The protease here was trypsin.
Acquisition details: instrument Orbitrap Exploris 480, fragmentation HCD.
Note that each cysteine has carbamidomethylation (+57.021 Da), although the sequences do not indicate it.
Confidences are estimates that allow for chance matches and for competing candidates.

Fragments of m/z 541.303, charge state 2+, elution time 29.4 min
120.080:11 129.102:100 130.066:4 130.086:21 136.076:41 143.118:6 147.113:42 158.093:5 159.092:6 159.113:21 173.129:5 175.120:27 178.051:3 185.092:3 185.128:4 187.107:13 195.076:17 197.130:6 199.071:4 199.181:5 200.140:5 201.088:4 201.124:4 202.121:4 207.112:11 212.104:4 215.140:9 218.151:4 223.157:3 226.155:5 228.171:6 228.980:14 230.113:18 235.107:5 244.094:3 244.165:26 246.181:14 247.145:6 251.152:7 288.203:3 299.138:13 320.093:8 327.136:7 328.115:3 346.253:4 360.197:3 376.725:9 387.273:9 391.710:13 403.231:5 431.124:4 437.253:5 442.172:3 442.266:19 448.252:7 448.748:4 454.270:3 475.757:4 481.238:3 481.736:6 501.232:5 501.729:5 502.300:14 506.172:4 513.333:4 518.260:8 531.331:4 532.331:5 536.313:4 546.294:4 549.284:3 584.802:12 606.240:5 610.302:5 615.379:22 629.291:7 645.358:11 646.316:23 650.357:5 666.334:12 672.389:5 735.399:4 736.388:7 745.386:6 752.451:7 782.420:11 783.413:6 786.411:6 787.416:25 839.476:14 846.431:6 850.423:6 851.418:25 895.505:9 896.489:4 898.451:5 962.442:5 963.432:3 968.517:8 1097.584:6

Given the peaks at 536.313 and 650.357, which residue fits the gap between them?
The gap comes to 114.044. The residue that fits is asparagine (N), residue mass 114.043.

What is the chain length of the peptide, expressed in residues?
Its length is 10 residues.

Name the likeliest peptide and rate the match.
1. SVLHVNSTPK (99%)

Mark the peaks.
{"y1-H2O": 129.10, "y1-NH3": 130.09, "y1": 147.11, "a2": 159.11, "b2": 187.11, "y2-H2O": 226.16, "y2": 244.17, "b7-H2O 2+": 360.20, "y7 2+": 391.71, "b4": 437.25, "y8 2+": 448.25, "b5": 536.31, "y5": 546.29, "y6": 645.36, "b6": 650.36, "y7": 782.42, "y8": 895.51}

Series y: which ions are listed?
y1, y2, y5, y6, y7 and y8.

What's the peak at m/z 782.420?
You are looking at y7 at m/z 782.420, which corresponds to the last 7 residues (HVNSTPK), charge 1+.

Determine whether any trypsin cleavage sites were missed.
The peptide contains none.